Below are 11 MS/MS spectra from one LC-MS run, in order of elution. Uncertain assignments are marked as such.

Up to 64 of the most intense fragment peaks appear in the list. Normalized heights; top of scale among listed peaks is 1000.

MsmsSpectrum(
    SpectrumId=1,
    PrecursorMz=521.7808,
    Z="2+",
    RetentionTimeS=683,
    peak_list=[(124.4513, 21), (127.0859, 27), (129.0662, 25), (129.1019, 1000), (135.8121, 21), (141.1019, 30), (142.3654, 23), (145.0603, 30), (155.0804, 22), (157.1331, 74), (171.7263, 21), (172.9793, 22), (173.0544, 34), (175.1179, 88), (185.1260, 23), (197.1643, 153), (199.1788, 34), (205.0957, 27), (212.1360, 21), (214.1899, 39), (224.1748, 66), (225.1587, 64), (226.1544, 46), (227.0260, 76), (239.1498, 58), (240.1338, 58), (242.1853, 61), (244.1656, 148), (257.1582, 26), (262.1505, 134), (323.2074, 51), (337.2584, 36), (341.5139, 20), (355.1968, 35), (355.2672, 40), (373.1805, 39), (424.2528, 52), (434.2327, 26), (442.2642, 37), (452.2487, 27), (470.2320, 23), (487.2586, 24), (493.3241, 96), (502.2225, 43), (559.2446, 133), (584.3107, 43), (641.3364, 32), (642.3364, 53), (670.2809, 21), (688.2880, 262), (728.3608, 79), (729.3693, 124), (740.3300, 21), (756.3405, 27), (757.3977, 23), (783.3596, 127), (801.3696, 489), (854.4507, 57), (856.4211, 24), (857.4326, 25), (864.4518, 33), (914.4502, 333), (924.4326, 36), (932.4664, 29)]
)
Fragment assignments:
175.1179 → y1 +R
262.1505 → y2 +S
373.1805 → y3 +E[Dehydrated]
502.2225 → y4 +E
559.2446 → y5 +G
688.2880 → y6 +E
801.3696 → y7 +L
914.4502 → y8 +L
242.1853 → b2 +KL
355.2672 → b3 +L
670.2809 → y6-H2O
783.3596 → y7-H2O
224.1748 → b2-H2O
225.1587 → b2-NH3
337.2584 → b3-H2O
214.1899 → a2
Rank 1: KLLEGEE[Dehydrated]SR
Estimated probability: 0.60
Not ruled out: KLLEGE[Dehydrated]ESR 0.25
The doubt is over which residue is modified.
Observed mass: 1041.547 Da

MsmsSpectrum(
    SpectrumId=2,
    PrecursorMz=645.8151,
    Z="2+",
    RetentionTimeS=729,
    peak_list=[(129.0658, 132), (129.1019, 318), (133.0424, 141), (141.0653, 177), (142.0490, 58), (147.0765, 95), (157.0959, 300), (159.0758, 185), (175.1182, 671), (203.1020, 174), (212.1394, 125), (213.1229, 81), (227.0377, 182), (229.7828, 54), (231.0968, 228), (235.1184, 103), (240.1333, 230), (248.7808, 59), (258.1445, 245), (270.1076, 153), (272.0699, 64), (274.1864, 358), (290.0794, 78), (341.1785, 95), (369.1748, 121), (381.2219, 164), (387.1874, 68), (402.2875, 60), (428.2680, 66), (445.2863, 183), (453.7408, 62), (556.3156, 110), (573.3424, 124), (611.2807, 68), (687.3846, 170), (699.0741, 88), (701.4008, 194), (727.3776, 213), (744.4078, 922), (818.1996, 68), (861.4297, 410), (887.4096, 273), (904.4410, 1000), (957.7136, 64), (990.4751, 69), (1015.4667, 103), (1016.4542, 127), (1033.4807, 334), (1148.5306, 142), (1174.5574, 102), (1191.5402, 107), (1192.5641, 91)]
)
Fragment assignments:
175.1182 → y1 +R
274.1864 → y2 +V
445.2863 → y3 +K[Carbamyl]
573.3424 → y4 +Q
687.3846 → y5 +N
744.4078 → y6 +G
904.4410 → y7 +C[Carbamidomethyl]
1033.4807 → y8 +E
1191.5402 → y10 +GT
157.0959 → b2 +VG
258.1445 → b3 +T
387.1874 → b4 +E
428.2680 → y3-NH3
556.3156 → y4-NH3
727.3776 → y6-NH3
887.4096 → y7-NH3
1015.4667 → y8-H2O
1016.4542 → y8-NH3
240.1333 → b3-H2O
369.1748 → b4-H2O
129.1019 → a2
141.0653 → internal GT-H2O
159.0758 → internal GT
203.1020 → internal TE-CO
231.0968 → internal TE
272.0699 → internal EC[Carbamidomethyl]-H2O
290.0794 → internal EC[Carbamidomethyl]
133.0424 → immonium C(cam)
Rank 1: VGTEC[Carbamidomethyl]GNQK[Carbamyl]VR
Estimated probability: 0.90
Modifications: carbamidomethylation on C5 and carbamylation on K9; Intensity explained: 72%; From protein: Filamin-A (FLNA, P21333); Residues: 570-580; Observed mass: 1289.616 Da

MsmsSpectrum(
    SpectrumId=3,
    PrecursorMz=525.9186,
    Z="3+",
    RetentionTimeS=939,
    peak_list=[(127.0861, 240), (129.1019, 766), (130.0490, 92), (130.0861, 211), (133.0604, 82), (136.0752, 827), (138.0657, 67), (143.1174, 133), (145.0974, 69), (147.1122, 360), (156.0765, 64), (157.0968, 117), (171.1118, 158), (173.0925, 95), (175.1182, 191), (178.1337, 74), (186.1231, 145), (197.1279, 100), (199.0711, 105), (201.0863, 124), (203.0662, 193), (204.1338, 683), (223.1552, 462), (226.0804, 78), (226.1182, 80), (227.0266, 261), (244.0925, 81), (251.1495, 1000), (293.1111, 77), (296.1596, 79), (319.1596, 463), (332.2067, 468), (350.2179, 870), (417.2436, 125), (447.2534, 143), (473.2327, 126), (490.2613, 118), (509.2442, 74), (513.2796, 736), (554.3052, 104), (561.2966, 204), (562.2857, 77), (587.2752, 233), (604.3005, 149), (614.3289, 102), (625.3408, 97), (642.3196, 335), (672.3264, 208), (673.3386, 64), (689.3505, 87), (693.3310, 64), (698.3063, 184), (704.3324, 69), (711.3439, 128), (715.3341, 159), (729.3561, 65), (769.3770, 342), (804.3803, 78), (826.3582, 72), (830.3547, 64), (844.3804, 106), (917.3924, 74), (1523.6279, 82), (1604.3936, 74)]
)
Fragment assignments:
147.1122 → y1 +K
204.1338 → y2 +G
319.1596 → y3 +D
490.2613 → y4 +K[Carbamyl]
604.3005 → y5 +N
251.1495 → b2 +HL
350.2179 → b3 +V
513.2796 → b4 +Y
642.3196 → b5 +E
729.3561 → b6 +S
844.3804 → b7 +D
129.1019 → y1-H2O
130.0861 → y1-NH3
186.1231 → y2-H2O
473.2327 → y4-NH3
587.2752 → y5-NH3
830.3547 → y7-NH3
917.3924 → y8-NH3
332.2067 → b3-H2O
711.3439 → b6-H2O
223.1552 → a2
614.3289 → a5
203.0662 → internal SD
244.0925 → internal DQ
293.1111 → internal YE
136.0752 → immonium Y
Rank 1: HLVYESDQNK[Carbamyl]DGK
Estimated probability: 0.90
Modifications: carbamylation on K10; Intensity explained: 66%; From protein: Calumenin (CALU, O43852); Residues: 272-284; Observed mass: 1574.734 Da

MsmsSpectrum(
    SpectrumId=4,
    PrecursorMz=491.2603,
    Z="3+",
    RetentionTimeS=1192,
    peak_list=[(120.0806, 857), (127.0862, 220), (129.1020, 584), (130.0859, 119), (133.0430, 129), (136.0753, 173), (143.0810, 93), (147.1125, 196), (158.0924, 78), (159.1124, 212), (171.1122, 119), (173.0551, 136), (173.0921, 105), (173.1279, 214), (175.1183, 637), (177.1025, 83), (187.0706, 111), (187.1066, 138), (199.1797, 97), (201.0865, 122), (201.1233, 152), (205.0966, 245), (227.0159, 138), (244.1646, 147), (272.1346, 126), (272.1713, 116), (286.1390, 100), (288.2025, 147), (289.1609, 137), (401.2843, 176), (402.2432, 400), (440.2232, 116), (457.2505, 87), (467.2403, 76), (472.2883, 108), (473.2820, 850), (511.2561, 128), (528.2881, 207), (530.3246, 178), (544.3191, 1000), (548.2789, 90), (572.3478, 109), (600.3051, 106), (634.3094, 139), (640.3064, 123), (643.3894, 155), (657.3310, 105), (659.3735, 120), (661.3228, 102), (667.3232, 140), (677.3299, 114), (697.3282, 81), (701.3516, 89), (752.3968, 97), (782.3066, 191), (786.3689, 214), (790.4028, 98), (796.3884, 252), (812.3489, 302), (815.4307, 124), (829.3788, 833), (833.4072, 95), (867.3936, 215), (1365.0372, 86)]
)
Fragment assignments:
175.1183 → y1 +R
289.1609 → y2 +N
402.2432 → y3 +L
473.2820 → y4 +A
544.3191 → y5 +A
643.3894 → y6 +V
815.4307 → y8 +GD
457.2505 → b3 +[Carbamyl]-REK
528.2881 → b4 +A
657.3310 → b5 +E
829.3788 → b7 +GD
158.0924 → y1-NH3
272.1346 → y2-NH3
440.2232 → b3-NH3
511.2561 → b4-NH3
640.3064 → b5-NH3
697.3282 → b6-NH3
812.3489 → b7-NH3
143.0810 → internal AA
171.1122 → internal VA
173.0551 → internal GD
173.0921 → internal AE-CO
187.0706 → internal EG
201.0865 → internal AE
286.1390 → internal DVA
Rank 1: [Carbamyl]-REKAEGDVAALNR
Estimated probability: 0.45
Not ruled out: REK[Carbamyl]AEGDVAALNR 0.40
The doubt is over which residue is modified.
From protein: Tropomyosin alpha-4 chain (TPM4, P67936); Residues: 42-54; Observed mass: 1470.759 Da

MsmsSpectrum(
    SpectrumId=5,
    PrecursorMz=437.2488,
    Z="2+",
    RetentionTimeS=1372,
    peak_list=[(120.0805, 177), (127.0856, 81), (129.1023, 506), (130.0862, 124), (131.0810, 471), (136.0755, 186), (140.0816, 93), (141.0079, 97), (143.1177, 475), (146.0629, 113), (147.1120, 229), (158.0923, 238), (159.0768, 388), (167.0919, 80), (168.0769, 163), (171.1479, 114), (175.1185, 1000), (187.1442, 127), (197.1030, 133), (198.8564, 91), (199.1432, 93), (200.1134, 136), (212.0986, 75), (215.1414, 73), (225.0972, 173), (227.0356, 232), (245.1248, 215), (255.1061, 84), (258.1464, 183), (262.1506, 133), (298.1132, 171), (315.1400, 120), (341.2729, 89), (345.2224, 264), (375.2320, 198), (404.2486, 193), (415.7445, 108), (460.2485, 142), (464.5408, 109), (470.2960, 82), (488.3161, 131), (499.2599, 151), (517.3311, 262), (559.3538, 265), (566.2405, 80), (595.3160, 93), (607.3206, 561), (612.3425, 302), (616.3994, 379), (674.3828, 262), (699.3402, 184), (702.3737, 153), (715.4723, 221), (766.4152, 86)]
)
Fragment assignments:
175.1185 → y1 +R
262.1506 → y2 +S
375.2320 → y3 +L
488.3161 → y4 +L
559.3538 → y5 +A
674.3828 → y6 +D
200.1134 → b1 +[Carbamyl]-R
315.1400 → b2 +D
499.2599 → b4 +AL
612.3425 → b5 +L
158.0923 → y1-NH3
245.1248 → y2-NH3
298.1132 → b2-NH3
595.3160 → b5-NH3
Rank 1: [Carbamyl]-RDALLSR
Estimated probability: 0.90
Modifications: carbamylation on the N-terminus; Intensity explained: 31%; From protein: Spectrin alpha chain, non-erythrocytic 1 (SPTAN1, Q13813); Residues: 548-554; Observed mass: 872.483 Da

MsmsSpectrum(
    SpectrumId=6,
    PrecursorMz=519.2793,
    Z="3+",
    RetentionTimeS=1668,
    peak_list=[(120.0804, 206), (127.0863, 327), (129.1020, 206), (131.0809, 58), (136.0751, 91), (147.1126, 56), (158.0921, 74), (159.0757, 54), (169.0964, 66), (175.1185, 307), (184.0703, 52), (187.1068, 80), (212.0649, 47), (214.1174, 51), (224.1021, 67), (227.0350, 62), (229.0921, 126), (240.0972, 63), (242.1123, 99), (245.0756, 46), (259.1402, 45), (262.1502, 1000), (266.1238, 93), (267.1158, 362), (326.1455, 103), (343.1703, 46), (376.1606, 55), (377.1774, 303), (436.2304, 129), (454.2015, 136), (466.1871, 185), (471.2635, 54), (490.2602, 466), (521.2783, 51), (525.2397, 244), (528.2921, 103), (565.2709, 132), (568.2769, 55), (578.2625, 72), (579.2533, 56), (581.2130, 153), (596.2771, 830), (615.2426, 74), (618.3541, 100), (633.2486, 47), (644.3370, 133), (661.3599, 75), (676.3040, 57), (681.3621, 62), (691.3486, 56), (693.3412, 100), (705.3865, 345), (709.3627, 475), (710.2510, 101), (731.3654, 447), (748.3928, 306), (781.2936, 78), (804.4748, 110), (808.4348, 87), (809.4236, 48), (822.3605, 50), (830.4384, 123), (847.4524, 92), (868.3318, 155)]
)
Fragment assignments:
175.1185 → y1 +R
262.1502 → y2 +S
377.1774 → y3 +D
490.2602 → y4 +I
661.3599 → y5 +K[Carbamyl]
748.3928 → y6 +S
847.4524 → y7 +V
326.1455 → b3 +STH
454.2015 → b4 +Q
525.2397 → b5 +A
596.2771 → b6 +A
709.3627 → b7 +I
808.4348 → b8 +V
691.3486 → b13^2+
158.0921 → y1-NH3
644.3370 → y5-NH3
731.3654 → y6-NH3
830.4384 → y7-NH3
578.2625 → b6-H2O
579.2533 → b6-NH3
681.3621 → a7
169.0964 → internal VS-H2O
187.1068 → internal VS
259.1402 → internal SK[Carbamyl]
266.1238 → internal HQ
Rank 1: STHQAAIVSK[Carbamyl]IDSR
Estimated probability: 0.90
Modifications: carbamylation on K10; Intensity explained: 58%; From protein: Caldesmon (CALD1, Q05682); Residues: 665-678; Observed mass: 1554.816 Da

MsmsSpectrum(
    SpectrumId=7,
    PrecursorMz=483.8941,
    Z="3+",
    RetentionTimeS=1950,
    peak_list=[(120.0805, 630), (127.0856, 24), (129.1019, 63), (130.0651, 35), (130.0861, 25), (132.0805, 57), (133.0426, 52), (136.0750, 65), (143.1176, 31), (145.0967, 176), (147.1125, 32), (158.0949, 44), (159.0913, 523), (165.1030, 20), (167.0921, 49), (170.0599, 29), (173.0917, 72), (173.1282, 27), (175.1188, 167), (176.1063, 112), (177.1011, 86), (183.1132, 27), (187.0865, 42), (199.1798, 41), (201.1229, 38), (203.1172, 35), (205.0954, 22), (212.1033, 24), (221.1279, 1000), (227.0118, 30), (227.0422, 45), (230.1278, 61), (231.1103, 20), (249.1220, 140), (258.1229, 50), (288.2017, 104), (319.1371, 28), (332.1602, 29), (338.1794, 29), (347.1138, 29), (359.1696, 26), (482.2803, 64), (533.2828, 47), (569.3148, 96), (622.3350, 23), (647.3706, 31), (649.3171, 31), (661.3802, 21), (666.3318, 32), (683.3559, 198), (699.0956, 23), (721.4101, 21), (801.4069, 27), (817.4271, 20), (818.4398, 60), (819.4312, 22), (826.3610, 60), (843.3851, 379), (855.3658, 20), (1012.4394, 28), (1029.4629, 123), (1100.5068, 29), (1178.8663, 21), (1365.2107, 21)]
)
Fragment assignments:
175.1188 → y1 +R
288.2017 → y2 +L
482.2803 → y3 +H[Carbamidomethyl]
569.3148 → y4 +S
683.3559 → y5 +N
843.3851 → y6 +C[Carbamidomethyl]
1029.4629 → y7 +W
1100.5068 → y8 +A
249.1220 → b2 +TF
666.3318 → y5-NH3
826.3610 → y6-NH3
1012.4394 → y7-NH3
231.1103 → b2-H2O
332.1602 → b3-H2O
221.1279 → a2
145.0967 → internal TA-CO
173.0917 → internal TA
230.1278 → internal AW-CO
258.1229 → internal AW
347.1138 → internal WC[Carbamidomethyl]
359.1696 → internal TAW
120.0805 → immonium F
133.0426 → immonium C(cam)
159.0913 → immonium W
Rank 1: TFTAWC[Carbamidomethyl]NSH[Carbamidomethyl]LR
Estimated probability: 0.90
Modifications: carbamidomethylation on C6 and carbamidomethylation on H9; Intensity explained: 74%; Observed mass: 1448.660 Da

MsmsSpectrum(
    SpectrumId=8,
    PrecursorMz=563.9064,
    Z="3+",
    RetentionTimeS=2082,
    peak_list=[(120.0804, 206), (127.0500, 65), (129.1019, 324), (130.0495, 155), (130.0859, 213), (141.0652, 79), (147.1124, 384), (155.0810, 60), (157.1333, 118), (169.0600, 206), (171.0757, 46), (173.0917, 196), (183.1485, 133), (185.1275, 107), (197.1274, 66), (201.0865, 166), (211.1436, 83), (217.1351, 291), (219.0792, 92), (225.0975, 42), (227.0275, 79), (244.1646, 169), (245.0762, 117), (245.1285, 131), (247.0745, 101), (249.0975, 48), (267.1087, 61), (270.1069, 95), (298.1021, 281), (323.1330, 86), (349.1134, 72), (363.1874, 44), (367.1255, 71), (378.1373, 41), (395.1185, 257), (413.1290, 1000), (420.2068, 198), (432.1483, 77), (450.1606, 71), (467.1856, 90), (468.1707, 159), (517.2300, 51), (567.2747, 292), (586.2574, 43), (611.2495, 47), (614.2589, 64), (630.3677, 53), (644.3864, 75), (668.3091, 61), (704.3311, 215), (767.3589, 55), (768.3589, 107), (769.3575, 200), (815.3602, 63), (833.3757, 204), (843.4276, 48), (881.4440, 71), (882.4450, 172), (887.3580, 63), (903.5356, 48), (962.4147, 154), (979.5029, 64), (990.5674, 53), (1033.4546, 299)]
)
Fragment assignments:
147.1124 → y1 +K
363.1874 → y3 +SE
420.2068 → y4 +G
567.2747 → y5 +F
704.3311 → y6 +H
833.3757 → y7 +E
962.4147 → y8 +E
1033.4546 → y9 +A
517.2300 → y9^2+
413.1290 → b4
129.1019 → y1-H2O
130.0859 → y1-NH3
173.0917 → y3-H2O^2+
815.3602 → y7-H2O
169.0600 → b2-H2O
298.1021 → b3-H2O
395.1185 → b4-H2O
157.1333 → internal IA-CO
185.1275 → internal IA
201.0865 → internal AE
217.1351 → internal MI-CO
245.1285 → internal MI
249.0975 → internal EH-H2O
267.1087 → internal EH
467.1856 → internal AEEH
120.0804 → immonium F
Rank 1: EGED[Dehydrated]MIAEEHFGSEK
Estimated probability: 0.50
Not ruled out: EGE[Dehydrated]DMIAEEHFGSEK 0.20; E[Dehydrated]GEDMIAEEHFGSEK 0.15
The doubt is over which residue is modified.
From protein: Spectrin beta chain, non-erythrocytic 1 (SPTBN1, Q01082); Residues: 700-714; Observed mass: 1688.697 Da

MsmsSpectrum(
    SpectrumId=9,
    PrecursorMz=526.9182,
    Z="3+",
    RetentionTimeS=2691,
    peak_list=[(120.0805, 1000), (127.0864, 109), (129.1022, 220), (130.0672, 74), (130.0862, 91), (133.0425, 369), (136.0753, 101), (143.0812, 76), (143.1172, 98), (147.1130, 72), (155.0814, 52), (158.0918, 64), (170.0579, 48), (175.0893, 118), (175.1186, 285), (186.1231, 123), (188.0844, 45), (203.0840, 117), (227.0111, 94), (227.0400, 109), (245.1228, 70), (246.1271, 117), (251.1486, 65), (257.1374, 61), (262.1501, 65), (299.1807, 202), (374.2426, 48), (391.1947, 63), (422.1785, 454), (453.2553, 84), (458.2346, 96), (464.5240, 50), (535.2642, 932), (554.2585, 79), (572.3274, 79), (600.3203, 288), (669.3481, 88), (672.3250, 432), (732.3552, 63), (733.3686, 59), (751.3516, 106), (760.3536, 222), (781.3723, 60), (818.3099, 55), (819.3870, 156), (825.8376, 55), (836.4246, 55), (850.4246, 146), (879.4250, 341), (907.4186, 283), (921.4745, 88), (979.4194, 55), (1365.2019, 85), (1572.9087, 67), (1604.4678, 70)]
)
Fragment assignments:
175.1186 → y1 +R
262.1501 → y2 +S
422.1785 → y3 +C[Carbamidomethyl]
535.2642 → y4 +L
672.3250 → y5 +H
819.3870 → y6 +F
979.4194 → y7 +C[Carbamidomethyl]
143.0812 → b1 +[Carbamyl]-V
299.1807 → b2 +R
453.2553 → b4 +PG
600.3203 → b5 +F
760.3536 → b6 +C[Carbamidomethyl]
907.4186 → b7 +F
158.0918 → y1-NH3
245.1228 → y2-NH3
572.3274 → a5
732.3552 → a6
879.4250 → a7
127.0864 → internal PG-CO
155.0814 → internal PG
251.1486 → internal HL
120.0805 → immonium F
133.0425 → immonium C(cam)
Rank 1: [Carbamyl]-VRPGFC[Carbamidomethyl]FHLC[Carbamidomethyl]SR
Estimated probability: 0.85
Modifications: carbamylation on the N-terminus, carbamidomethylation on C6 and carbamidomethylation on C10; Intensity explained: 68%; From protein: ATP-dependent RNA helicase A (DHX9, Q08211); Residues: 768-779; Observed mass: 1577.733 Da

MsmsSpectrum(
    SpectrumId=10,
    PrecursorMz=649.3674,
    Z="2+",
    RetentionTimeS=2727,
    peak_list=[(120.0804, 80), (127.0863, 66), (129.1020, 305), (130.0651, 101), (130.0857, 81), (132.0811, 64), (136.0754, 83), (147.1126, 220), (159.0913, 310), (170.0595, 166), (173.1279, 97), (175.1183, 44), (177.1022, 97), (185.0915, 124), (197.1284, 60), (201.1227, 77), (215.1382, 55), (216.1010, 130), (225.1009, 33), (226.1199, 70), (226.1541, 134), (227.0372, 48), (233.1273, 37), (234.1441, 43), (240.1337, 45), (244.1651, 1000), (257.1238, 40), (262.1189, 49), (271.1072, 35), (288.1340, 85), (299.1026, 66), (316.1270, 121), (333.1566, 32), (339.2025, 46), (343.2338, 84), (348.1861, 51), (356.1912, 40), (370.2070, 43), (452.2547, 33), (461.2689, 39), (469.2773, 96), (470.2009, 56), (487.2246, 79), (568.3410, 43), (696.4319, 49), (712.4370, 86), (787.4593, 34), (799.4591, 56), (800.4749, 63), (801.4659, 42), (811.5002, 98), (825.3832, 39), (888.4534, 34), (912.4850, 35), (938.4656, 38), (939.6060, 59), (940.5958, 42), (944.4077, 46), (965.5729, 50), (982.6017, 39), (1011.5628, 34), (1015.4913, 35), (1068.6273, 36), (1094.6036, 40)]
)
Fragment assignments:
147.1126 → y1 +K
244.1651 → y2 +P
343.2338 → y3 +V
712.4370 → y6 +QQL
811.5002 → y7 +V
982.6017 → y8 +K[Carbamyl]
316.1270 → b2 +WE
487.2246 → b3 +K[Carbamyl]
129.1020 → y1-H2O
130.0857 → y1-NH3
226.1541 → y2-H2O
965.5729 → y8-NH3
470.2009 → b3-NH3
825.3832 → b6-NH3
938.4656 → b7-NH3
288.1340 → a2
197.1284 → internal VP
257.1238 → internal QQ
356.1912 → internal VQQ
370.2070 → internal QQL
469.2773 → internal VQQL
159.0913 → immonium W
Rank 1: WEK[Carbamyl]VQQLVPK
Estimated probability: 0.90
Modifications: carbamylation on K3; Intensity explained: 56%; From protein: Alpha-actinin-4 (ACTN4, O43707); Residues: 623-632; Observed mass: 1296.720 Da

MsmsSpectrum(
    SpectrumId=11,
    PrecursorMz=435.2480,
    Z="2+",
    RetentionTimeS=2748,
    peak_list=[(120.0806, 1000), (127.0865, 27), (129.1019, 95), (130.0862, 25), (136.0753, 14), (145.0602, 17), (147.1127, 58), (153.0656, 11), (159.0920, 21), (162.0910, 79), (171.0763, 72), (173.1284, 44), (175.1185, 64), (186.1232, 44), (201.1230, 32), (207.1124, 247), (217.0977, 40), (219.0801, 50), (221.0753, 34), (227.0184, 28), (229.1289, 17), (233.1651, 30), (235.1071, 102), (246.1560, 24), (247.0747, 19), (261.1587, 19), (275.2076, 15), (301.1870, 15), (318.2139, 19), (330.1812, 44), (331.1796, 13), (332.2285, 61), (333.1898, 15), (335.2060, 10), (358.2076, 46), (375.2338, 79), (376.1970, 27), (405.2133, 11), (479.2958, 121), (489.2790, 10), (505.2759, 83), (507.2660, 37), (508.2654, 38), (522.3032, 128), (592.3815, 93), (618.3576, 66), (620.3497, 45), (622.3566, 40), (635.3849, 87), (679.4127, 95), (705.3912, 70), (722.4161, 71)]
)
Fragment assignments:
147.1127 → y1 +K
318.2139 → y2 +K[Carbamyl]
375.2338 → y3 +G
522.3032 → y4 +F
635.3849 → y5 +L
722.4161 → y6 +S
235.1071 → b2 +FS
129.1019 → y1-H2O
130.0862 → y1-NH3
301.1870 → y2-NH3
358.2076 → y3-NH3
505.2759 → y4-NH3
618.3576 → y5-NH3
705.3912 → y6-NH3
217.0977 → b2-H2O
330.1812 → b3-H2O
207.1124 → a2
173.1284 → internal SL-CO
201.1230 → internal SL
229.1289 → internal GK[Carbamyl]
233.1651 → internal LF-CO
261.1587 → internal LF
376.1970 → internal FGK[Carbamyl]
405.2133 → internal SLFG
489.2790 → internal LFGK[Carbamyl]
120.0806 → immonium F
Rank 1: FSLFGK[Carbamyl]K
Estimated probability: 0.90
Modifications: carbamylation on K6; Intensity explained: 69%; From protein: Spectrin beta chain, non-erythrocytic 1 (SPTBN1, Q01082); Residues: 2357-2363; Observed mass: 868.481 Da

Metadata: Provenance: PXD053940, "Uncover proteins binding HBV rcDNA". Sample origin: Homo sapiens. Recorded for this sample: strain: HepG2-NTCP-K7; material: cell extract; time: 5 min; extract: streptavidin bead pull-down, urea elution. The proteins had been digested by trypsin. The instrument in this experiment was Orbitrap Exploris 480; ions were fragmented by HCD.